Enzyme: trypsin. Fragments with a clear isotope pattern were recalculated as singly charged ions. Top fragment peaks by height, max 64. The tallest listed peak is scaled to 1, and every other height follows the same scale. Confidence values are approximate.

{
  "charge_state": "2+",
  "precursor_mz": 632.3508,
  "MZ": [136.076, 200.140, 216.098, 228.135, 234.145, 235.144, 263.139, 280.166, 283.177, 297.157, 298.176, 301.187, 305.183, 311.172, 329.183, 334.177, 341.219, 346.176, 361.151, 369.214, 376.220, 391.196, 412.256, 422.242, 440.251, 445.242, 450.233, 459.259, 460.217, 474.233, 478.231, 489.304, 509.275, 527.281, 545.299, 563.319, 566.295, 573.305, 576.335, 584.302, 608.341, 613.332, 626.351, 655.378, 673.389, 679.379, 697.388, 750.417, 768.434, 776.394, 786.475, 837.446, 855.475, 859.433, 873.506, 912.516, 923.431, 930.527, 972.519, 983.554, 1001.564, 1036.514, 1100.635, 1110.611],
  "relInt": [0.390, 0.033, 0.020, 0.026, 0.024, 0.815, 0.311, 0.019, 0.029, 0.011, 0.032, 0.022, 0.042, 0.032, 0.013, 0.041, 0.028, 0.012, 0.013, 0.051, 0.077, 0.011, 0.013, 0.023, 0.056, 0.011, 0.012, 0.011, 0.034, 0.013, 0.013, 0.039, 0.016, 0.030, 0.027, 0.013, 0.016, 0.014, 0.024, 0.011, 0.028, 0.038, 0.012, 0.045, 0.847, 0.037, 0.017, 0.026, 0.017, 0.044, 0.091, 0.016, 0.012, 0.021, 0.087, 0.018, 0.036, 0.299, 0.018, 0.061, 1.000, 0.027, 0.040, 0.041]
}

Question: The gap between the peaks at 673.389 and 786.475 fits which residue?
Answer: The distance between the peaks is 113.086, which fits the residue mass of leucine or isoleucine (L/I), 113.084.

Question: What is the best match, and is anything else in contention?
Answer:
1. YVAGSIPSLAASK - very high, 99%

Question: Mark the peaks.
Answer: 1001.564 y11, 673.389 y7, 235.144 a2, 136.076 imm. Y, 263.139 b2, 930.527 y10, 786.475 y8, 873.506 y9, 376.220 y4, 983.554 y11-H2O, 440.251 int PSLAA, 369.214 int PSLA, 655.378 y7-H2O, 305.183 y3, 334.177 b3, 1100.635 y12, 489.304 y5, 460.217 b5-H2O, 298.176 int SIP, 527.281 int PSLAAS, 228.135 int VAG, 234.145 y2, 576.335 y6, 216.098 int AGS, 280.166 int SIP-H2O, 912.516 y10-H2O, 573.305 b6-H2O, 478.231 b5, 329.183 int AGSI, 450.233 a5, 391.196 b4